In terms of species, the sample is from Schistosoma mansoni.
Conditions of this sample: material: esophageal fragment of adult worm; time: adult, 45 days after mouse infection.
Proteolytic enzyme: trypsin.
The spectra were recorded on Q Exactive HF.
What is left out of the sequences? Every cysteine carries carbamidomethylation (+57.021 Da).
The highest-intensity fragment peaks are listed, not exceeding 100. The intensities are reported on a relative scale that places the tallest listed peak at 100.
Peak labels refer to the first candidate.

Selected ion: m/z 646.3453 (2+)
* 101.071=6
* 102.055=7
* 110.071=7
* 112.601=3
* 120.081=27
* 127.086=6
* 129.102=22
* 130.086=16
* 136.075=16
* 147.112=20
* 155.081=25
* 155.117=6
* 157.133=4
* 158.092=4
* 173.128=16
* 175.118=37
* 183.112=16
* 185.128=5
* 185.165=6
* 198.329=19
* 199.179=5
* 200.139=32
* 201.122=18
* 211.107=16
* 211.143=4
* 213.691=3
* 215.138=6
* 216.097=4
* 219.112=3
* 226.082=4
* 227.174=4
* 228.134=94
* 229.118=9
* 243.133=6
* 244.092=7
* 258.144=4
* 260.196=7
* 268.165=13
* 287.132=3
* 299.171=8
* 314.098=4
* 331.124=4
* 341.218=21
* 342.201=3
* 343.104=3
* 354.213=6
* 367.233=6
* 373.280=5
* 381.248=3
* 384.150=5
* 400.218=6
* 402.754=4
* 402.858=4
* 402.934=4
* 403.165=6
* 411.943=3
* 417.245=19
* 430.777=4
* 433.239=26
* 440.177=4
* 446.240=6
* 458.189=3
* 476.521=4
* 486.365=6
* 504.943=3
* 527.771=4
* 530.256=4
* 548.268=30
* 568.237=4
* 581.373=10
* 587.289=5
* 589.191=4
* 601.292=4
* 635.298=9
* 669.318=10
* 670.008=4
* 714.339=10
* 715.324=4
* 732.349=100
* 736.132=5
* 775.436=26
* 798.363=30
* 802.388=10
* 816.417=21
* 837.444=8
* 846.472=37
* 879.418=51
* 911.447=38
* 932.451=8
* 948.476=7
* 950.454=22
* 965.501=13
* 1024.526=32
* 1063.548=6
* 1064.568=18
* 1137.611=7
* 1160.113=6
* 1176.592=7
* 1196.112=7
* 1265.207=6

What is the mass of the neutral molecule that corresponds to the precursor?
The m/z less the proton mass (1.00728), all multiplied by 2, is 1290.676 Da.

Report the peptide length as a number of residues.
It has 11 residues.

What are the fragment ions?
y_1: 175.118
y_5: 669.318
y_6: 798.363
y_7: 911.447
y_8: 1024.526
y_9: 1137.611
b_2: 155.081
b_3: 268.165
b_4: 381.248
y_1-NH3: 158.092
a_2: 127.086
imm E: 102.055
imm Y: 136.075

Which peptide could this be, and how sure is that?
GPILLETETYR
Confidence in the match: near certain

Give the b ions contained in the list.
b2, b3 and b4.